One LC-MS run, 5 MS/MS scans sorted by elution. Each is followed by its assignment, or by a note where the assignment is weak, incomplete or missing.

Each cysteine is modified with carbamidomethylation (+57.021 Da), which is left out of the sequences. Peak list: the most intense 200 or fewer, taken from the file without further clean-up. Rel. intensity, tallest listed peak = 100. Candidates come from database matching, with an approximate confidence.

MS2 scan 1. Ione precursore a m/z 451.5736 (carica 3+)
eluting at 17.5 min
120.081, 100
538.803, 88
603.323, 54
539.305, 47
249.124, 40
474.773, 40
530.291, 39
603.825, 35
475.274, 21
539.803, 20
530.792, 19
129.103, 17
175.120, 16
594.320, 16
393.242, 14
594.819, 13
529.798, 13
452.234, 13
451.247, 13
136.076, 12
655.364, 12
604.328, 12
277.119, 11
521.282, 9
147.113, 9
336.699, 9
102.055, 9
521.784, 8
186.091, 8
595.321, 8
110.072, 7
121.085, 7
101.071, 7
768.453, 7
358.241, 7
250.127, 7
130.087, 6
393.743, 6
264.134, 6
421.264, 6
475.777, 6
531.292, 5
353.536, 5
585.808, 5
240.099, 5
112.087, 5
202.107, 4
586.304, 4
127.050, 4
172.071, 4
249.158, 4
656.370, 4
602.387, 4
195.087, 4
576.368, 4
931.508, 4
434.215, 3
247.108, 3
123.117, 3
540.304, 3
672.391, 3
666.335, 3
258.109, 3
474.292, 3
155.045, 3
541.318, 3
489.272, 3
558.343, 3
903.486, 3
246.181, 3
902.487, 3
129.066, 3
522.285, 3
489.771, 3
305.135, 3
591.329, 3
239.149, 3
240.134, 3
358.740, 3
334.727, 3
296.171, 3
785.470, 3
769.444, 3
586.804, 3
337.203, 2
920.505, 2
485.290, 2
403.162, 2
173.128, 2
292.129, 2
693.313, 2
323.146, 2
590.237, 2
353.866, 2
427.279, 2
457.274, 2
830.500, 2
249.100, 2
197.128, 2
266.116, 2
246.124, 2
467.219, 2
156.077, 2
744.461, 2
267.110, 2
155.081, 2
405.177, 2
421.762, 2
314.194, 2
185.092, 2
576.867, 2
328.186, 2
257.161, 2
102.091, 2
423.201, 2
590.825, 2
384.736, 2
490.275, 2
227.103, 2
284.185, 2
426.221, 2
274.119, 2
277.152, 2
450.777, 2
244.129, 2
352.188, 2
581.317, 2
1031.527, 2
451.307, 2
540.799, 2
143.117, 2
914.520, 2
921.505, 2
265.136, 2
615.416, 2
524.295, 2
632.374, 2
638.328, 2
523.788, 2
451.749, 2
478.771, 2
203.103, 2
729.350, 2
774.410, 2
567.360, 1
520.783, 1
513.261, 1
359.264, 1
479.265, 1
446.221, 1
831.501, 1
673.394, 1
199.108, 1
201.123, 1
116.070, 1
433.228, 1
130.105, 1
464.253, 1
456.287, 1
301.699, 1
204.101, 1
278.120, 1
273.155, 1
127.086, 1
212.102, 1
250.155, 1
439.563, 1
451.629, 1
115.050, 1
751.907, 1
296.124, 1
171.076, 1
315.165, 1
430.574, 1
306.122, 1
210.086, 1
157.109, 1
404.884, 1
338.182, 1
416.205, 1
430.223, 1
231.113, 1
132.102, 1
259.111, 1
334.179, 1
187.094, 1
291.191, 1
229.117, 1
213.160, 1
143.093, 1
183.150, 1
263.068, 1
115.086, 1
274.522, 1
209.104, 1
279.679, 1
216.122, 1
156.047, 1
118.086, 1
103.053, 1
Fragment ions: 175.120 = y1 +R; 558.343 = y4 +NLR; 279.679 = y4(2+); 672.391 = y5 +N; 336.699 = y5(2+); 785.470 = y6 +I; 393.242 = y6(2+); 474.773 = y7(2+) +Y; 538.803 = y8(2+) +Q; 603.323 = y9(2+) +E; 277.119 = b2 +FE; 405.177 = b3 +Q; 157.109 = y1-18; 314.194 = y2-17; 427.279 = y3-17; 541.318 = y4-17; 655.364 = y5-17; 328.186 = y5-17(2+); 768.453 = y6-17; 931.508 = y7-17; 530.291 = y8-17(2+); 594.320 = y9-18(2+); 249.124 = a2; 240.099 = EQ-18 internal; 258.109 = EQ internal; 264.134 = QY-28 internal; 292.129 = QY internal; 101.071 = imm(Q); 102.055 = imm(E); 112.087 = imm(R-17); 120.081 = imm(F); 136.076 = imm(Y); 121.085 = imm(F)+i; 250.127 = a2+i; 259.111 = EQ internal+i; 265.136 = QY-28 internal+i; 278.120 = b2+i; 337.203 = y5(2+)+i; 393.743 = y6(2+)+i; 475.274 = y7(2+)+i; 475.777 = y7(2+)+2i; 530.792 = y8-17(2+)+i; 531.292 = y8-17(2+)+2i; 539.305 = y8(2+)+i; 539.803 = y8(2+)+2i; 540.304 = y8(2+)+3i; 594.819 = y9-18(2+)+i; 595.321 = y9-18(2+)+2i; 603.825 = y9(2+)+i; 604.328 = y9(2+)+2i; 656.370 = y5-17+i; 673.394 = y5+i
Peptide call: FEQYINNLRR, high, 99%
Precursor error: -0.5 ppm; Explained intensity: 66%

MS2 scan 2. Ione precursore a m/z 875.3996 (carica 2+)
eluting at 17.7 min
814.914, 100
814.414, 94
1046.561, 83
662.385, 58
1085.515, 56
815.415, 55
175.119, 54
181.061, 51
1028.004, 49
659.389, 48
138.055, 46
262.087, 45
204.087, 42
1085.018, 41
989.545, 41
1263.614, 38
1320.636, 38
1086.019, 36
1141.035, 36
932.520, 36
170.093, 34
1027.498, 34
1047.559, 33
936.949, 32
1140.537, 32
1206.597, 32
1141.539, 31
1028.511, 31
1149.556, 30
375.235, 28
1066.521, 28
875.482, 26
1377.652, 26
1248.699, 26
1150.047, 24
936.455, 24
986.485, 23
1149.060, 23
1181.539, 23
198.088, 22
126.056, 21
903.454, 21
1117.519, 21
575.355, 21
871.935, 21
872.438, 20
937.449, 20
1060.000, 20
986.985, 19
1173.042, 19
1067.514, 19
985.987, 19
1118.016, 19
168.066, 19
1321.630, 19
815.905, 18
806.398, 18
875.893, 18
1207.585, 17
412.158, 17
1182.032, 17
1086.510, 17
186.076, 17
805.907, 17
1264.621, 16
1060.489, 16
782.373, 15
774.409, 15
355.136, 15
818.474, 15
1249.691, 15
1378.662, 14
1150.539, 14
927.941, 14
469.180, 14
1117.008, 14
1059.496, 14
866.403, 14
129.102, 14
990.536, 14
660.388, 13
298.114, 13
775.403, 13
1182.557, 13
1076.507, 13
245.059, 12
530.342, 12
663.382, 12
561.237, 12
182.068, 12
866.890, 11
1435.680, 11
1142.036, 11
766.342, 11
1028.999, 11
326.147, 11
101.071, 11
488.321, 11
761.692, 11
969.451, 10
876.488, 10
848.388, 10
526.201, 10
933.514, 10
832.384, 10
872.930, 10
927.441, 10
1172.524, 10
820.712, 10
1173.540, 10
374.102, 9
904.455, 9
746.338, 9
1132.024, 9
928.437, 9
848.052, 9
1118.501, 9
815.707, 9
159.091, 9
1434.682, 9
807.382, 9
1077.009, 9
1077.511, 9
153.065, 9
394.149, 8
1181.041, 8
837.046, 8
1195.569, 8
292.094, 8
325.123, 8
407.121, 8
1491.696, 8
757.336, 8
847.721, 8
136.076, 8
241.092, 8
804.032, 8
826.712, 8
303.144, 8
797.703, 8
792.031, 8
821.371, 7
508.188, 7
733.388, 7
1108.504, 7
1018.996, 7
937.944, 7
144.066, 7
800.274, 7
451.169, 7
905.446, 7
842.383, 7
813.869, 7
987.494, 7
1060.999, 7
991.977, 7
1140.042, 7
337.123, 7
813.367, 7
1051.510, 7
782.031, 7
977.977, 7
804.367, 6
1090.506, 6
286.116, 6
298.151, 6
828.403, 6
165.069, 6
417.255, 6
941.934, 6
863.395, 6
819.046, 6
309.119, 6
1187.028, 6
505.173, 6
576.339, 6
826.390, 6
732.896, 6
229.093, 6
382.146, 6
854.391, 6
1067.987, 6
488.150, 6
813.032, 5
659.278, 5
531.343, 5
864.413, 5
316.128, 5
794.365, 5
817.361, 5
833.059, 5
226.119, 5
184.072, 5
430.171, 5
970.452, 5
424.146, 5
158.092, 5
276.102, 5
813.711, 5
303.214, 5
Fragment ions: 375.235 = y3 +RIS; 488.321 = y4 +L; 575.355 = y5 +S; 662.385 = y6 +S; 818.474 = y8 +GV; 932.520 = y10 +GG; 989.545 = y11 +G; 1046.561 = y12 +G; 1206.597 = y13 +C; 1263.614 = y14 +G; 1320.636 = y15 +G; 1377.652 = y16 +G; 1434.682 = y17 +G; 1491.696 = y18 +G; 316.128 = b5; 430.171 = b7 +GG; 766.342 = b20(2+); 794.365 = y20-18(2+); 184.072 = b3-18; 241.092 = b4-18; 298.114 = b5-18; 355.136 = b6-18; 412.158 = b7-18; 469.180 = b8-18; 526.201 = b9-18; 800.274 = b12-18; 757.336 = b20-18(2+); 866.403 = precursor-18(2+); 866.890 = precursor-17(2+); 229.093 = GGGG internal; 663.382 = y6+i; 1047.559 = y12+i; 1264.621 = y14+i; 1321.630 = y15+i; 1378.662 = y16+i; 1435.680 = y17+i
Peptide call: SGGGGGGGGCGGGGGVSSLRIS, high, 99%
Precursor error: -0.8 ppm; Explained intensity: 22%

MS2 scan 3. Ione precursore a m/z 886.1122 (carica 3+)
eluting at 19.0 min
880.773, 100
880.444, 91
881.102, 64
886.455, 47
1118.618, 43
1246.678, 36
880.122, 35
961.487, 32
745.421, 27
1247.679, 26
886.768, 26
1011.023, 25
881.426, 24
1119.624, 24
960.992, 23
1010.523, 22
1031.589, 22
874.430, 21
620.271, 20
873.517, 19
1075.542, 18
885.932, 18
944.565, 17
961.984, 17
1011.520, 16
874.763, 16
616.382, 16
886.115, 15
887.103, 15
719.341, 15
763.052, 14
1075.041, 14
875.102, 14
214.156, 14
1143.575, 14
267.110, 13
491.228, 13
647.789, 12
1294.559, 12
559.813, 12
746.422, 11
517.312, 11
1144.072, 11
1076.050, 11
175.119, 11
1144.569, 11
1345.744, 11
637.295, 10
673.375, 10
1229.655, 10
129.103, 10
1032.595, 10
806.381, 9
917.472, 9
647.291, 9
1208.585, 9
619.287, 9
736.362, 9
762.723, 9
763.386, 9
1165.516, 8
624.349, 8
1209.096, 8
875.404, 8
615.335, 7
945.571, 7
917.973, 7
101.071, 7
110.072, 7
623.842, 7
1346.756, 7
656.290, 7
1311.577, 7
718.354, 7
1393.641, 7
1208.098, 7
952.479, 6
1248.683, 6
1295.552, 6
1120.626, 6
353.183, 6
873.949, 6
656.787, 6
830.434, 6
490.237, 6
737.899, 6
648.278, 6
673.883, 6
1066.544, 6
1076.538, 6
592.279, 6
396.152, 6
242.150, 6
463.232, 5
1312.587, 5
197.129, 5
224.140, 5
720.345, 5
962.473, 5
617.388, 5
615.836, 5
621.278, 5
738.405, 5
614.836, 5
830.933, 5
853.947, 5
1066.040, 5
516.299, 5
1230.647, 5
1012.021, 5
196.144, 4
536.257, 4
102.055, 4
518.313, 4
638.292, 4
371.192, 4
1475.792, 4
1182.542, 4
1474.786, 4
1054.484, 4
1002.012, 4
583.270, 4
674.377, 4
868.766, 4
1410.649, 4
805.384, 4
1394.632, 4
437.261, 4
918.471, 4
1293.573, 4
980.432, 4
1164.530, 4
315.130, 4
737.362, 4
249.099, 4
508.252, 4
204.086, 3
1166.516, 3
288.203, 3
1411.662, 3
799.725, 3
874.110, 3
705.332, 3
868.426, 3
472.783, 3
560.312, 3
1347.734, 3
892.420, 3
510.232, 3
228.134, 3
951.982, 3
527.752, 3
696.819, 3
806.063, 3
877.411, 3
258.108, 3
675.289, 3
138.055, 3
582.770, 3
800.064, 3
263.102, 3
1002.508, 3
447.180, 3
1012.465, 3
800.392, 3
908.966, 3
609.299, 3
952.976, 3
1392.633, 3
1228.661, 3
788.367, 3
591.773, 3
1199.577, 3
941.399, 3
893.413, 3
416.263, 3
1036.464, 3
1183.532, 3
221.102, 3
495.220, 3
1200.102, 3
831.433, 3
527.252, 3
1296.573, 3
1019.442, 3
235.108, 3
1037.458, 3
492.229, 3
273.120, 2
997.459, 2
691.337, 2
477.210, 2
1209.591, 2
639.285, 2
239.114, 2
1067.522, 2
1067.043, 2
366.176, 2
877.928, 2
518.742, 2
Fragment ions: 175.119 = y1 +R; 288.203 = y2 +L; 416.263 = y3 +Q; 517.312 = y4 +T; 616.382 = y5 +V; 745.421 = y6 +E; 873.517 = y7 +K; 437.261 = y7(2+); 944.565 = y8 +A; 472.783 = y8(2+); 1031.589 = y9 +S; 516.299 = y9(2+); 1118.618 = y10 +S; 559.813 = y10(2+); 1246.678 = y11 +Q; 623.842 = y11(2+); 1345.744 = y12 +V; 673.375 = y12(2+); 1474.786 = y13 +E; 737.899 = y13(2+); 830.434 = y15(2+) +GQ; 873.949 = y16(2+) +S; 917.472 = y17(2+) +S; 960.992 = y18(2+) +S; 1010.523 = y19(2+) +V; 1075.041 = y20(2+) +E; 1143.575 = y21(2+) +H; 762.723 = y21(3+); 1208.098 = y22(2+) +E; 242.150 = b2 +QI; 371.192 = b3 +E; 508.252 = b4 +H; 637.295 = b5 +E; 736.362 = b6 +V; 997.459 = b9 +SSS; 1054.484 = b10 +G; 527.752 = b10(2+); 1182.542 = b11 +Q; 591.773 = b11(2+); 1311.577 = b12 +E; 656.290 = b12(2+); 1410.649 = b13 +V; 892.420 = b17(2+); 1228.661 = y11-18; 1229.655 = y11-17; 614.836 = y11-18(2+); 615.335 = y11-17(2+); 908.966 = y17-17(2+); 951.982 = y18-18(2+); 952.479 = y18-17(2+); 1002.012 = y19-17(2+); 1066.040 = y20-18(2+); 1199.577 = y22-17(2+); 224.140 = b2-18; 353.183 = b3-18; 490.237 = b4-18; 491.228 = b4-17; 619.287 = b5-18; 620.271 = b5-17; 718.354 = b6-18; 719.341 = b6-17; 805.384 = b7-18; 806.381 = b7-17; 980.432 = b9-17; 1036.464 = b10-18; 518.742 = b10-18(2+); 1164.530 = b11-18; 1165.516 = b11-17; 582.770 = b11-18(2+); 1293.573 = b12-18; 1294.559 = b12-17; 647.291 = b12-18(2+); 647.789 = b12-17(2+); 1392.633 = b13-18; 1393.641 = b13-17; 696.819 = b13-18(2+); 1012.465 = b19-17(2+); 101.071 = a1; 214.156 = a2; 609.299 = a5; 880.122 = precursor-18(3+); 880.444 = precursor-17(3+); 886.115 = precursor(3+); 228.134 = VQ internal; 239.114 = EH-28 internal; 249.099 = EH-18 internal; 258.108 = QE internal; 267.110 = EH internal; 273.120 = SGQ internal; 315.130 = GQE internal; 366.176 = HEV internal; 396.152 = EHE internal; 495.220 = EHEV internal; 102.055 = imm(E); 110.072 = imm(H); 492.229 = b4-17+i; 518.313 = y4+i; 560.312 = y10(2+)+i; 583.270 = b11-18(2+)+i; 615.836 = y11-17(2+)+i; 617.388 = y5+i; 621.278 = b5-17+i; 624.349 = y11(2+)+i; 638.292 = b5+i; 656.787 = b12(2+)+i; 673.883 = y12(2+)+i; 720.345 = b6-17+i; 737.362 = b6+i; 738.405 = y13(2+)+i; 746.422 = y6+i; 763.052 = y21(3+)+i; 763.386 = y21(3+)+2i; 830.933 = y15(2+)+i; 831.433 = y15(2+)+2i; 880.773 = precursor-17(3+)+i; 881.102 = precursor-17(3+)+2i; 886.455 = precursor(3+)+i; 917.973 = y17(2+)+i; 918.471 = y17(2+)+2i; 945.571 = y8+i; 952.976 = y18-17(2+)+i; 961.487 = y18(2+)+i; 961.984 = y18(2+)+2i; 1002.508 = y19-17(2+)+i; 1011.023 = y19(2+)+i; 1011.520 = y19(2+)+2i; 1012.021 = y19(2+)+3i; 1032.595 = y9+i; 1066.544 = y20-18(2+)+i; 1067.043 = y20-18(2+)+2i; 1075.542 = y20(2+)+i; 1076.050 = y20(2+)+2i; 1119.624 = y10+i; 1120.626 = y10+2i; 1144.072 = y21(2+)+i; 1144.569 = y21(2+)+2i; 1166.516 = b11-17+i; 1247.679 = y11+i; 1248.683 = y11+2i; 1295.552 = b12-17+i; 1312.587 = b12+i; 1346.756 = y12+i; 1411.662 = b13+i; 1475.792 = y13+i
Peptide call: QIEHEVSSSGQEVQSSAKEVTQLR, high, 99%
Precursor error: +1.8 ppm; Explained intensity: 82%

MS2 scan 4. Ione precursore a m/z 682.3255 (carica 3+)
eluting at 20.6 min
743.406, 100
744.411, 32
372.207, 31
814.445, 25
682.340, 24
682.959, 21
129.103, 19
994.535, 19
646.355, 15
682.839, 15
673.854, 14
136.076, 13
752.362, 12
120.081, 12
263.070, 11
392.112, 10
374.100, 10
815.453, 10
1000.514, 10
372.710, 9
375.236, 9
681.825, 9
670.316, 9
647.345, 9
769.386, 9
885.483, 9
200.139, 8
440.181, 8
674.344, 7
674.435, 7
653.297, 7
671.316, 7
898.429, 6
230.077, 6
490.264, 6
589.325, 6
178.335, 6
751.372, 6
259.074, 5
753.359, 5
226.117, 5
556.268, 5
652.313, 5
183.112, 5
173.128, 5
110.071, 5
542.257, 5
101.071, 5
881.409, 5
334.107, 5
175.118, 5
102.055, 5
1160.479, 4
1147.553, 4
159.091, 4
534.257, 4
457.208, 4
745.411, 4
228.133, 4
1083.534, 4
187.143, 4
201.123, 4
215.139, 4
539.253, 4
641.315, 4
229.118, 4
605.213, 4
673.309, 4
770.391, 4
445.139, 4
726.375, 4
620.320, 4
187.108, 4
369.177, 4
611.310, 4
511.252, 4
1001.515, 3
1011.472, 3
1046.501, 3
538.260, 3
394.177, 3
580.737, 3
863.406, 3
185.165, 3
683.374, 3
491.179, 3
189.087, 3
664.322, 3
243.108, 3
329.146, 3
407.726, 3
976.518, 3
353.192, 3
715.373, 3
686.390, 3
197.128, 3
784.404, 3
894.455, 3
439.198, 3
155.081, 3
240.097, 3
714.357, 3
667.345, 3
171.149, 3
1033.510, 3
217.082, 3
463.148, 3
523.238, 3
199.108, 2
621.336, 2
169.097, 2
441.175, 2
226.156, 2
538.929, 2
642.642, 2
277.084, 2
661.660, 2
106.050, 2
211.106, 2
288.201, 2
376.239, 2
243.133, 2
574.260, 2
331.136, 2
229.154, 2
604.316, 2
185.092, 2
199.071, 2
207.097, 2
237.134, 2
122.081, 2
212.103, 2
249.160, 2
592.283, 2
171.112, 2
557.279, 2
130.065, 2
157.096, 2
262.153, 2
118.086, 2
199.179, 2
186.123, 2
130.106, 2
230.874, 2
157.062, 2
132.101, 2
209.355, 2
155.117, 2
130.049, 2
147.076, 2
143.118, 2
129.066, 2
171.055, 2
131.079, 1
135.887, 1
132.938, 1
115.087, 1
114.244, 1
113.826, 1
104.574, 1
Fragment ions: 175.118 = y1 +R; 262.153 = y2 +S; 375.236 = y3 +L; 490.264 = y4 +D; 589.325 = y5 +V; 646.355 = y6 +G; 743.406 = y7 +P; 372.207 = y7(2+); 814.445 = y8 +A; 407.726 = y8(2+); 885.483 = y9 +A; 1000.514 = y10 +D; 1147.553 = y11 +M[Oxidation]; 228.133 = b2 +QV; 457.208 = b5 +GGD; 556.268 = b6 +V; 670.316 = b7 +N; 769.386 = b8 +V; 898.429 = b9 +E; 1160.479 = b11 +M[Oxidation]D; 726.375 = y7-17; 211.106 = b2-17; 439.198 = b5-18; 440.181 = b5-17; 538.260 = b6-18; 539.253 = b6-17; 652.313 = b7-18; 653.297 = b7-17; 751.372 = b8-18; 752.362 = b8-17; 881.409 = b9-17; 101.071 = a1; 200.139 = a2; 129.103 = VG-28 internal; 155.081 = PG internal; 157.096 = VG internal; 169.097 = AP internal; 173.128 = LS-28 internal; 183.112 = LS-18 internal; 201.123 = LS internal; 229.118 = VE internal; 230.077 = GGD internal; 259.074 = EM[Oxidation]-18 internal; 263.070 = M[Oxidation]D internal; 277.084 = EM[Oxidation] internal; 329.146 = DVN internal; 334.107 = M[Oxidation]DA internal; 369.177 = PGVD internal; 374.100 = EM[Oxidation]D-18 internal; 392.112 = EM[Oxidation]D internal; 463.148 = EM[Oxidation]DA internal; 491.179 = VEM[Oxidation]D internal; 102.055 = imm(E); 130.106 = VG-28 internal+i; 372.710 = y7(2+)+i; 376.239 = y3+i; 671.316 = b7+i; 744.411 = y7+i; 745.411 = y7+2i; 753.359 = b8-17+i; 770.391 = b8+i; 815.453 = y8+i; 1001.515 = y10+i
Peptide call: QVGGDVNVEM[Oxidation]DAAPGVDLSR, high, 99%
Precursor error: +0.8 ppm; Explained intensity: 58%

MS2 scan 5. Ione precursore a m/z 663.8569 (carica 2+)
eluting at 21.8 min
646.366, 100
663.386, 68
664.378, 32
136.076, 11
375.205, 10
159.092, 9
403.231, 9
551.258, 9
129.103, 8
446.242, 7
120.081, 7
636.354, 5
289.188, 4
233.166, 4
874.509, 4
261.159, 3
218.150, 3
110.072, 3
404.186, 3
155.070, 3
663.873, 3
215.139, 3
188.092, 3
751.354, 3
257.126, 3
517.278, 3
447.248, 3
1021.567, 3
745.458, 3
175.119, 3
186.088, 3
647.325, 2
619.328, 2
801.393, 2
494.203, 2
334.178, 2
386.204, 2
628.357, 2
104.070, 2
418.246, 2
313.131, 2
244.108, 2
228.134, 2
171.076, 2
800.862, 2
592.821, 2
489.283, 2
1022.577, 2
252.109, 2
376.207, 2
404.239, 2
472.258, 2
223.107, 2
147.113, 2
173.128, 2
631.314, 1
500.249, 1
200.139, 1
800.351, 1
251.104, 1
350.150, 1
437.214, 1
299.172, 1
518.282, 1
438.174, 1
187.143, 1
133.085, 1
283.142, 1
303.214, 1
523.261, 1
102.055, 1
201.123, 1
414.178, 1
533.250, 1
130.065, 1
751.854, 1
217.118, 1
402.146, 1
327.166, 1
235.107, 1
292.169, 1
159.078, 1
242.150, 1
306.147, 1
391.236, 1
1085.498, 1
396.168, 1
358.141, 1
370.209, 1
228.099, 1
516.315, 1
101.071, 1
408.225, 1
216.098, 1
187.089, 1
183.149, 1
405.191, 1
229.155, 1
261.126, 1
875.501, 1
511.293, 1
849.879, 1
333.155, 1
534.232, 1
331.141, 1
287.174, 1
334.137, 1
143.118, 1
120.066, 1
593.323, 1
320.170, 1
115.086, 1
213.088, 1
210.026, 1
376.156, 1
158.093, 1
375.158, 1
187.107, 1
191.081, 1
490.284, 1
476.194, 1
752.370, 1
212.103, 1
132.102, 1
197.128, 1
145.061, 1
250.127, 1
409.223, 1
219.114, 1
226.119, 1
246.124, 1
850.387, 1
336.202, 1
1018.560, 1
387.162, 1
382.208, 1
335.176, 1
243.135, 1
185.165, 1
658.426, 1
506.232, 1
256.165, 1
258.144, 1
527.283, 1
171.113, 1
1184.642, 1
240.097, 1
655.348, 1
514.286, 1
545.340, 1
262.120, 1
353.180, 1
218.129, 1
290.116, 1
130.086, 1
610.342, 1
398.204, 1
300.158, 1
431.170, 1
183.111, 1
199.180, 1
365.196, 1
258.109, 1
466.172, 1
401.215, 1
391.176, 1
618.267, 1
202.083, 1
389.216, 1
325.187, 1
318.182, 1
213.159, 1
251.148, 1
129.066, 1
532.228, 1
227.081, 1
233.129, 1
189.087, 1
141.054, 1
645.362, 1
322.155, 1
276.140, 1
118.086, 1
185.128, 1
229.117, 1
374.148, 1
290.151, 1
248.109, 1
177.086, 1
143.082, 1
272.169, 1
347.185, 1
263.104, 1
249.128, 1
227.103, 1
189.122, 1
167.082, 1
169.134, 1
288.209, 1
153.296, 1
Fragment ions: 175.119 = y1 +R; 303.214 = y2 +K; 545.340 = y4 +LE; 658.426 = y5 +L; 745.458 = y6 +S; 874.509 = y7 +E; 1021.567 = y8 +F; 511.293 = y8(2+); 1184.642 = y9 +Y; 592.821 = y9(2+); 143.082 = b2 +AA; 306.147 = b3 +Y; 158.093 = y1-17; 619.328 = y10-18(2+); 115.086 = a2; 655.348 = precursor-17(2+); 102.055 = imm(E); 120.081 = imm(F); 136.076 = imm(Y); 593.323 = y9(2+)+i; 1022.577 = y8+i
Peptide call: AAYFESLLEKR, medium, 65%

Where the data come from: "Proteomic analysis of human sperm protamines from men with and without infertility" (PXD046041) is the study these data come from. Derived from Homo sapiens. Experimental condition: material: sperm; extract: acid-extracted protamines, gel bands of protamine 1 and 2. Digest: trypsin. Acquisition was done on Orbitrap Fusion Lumos.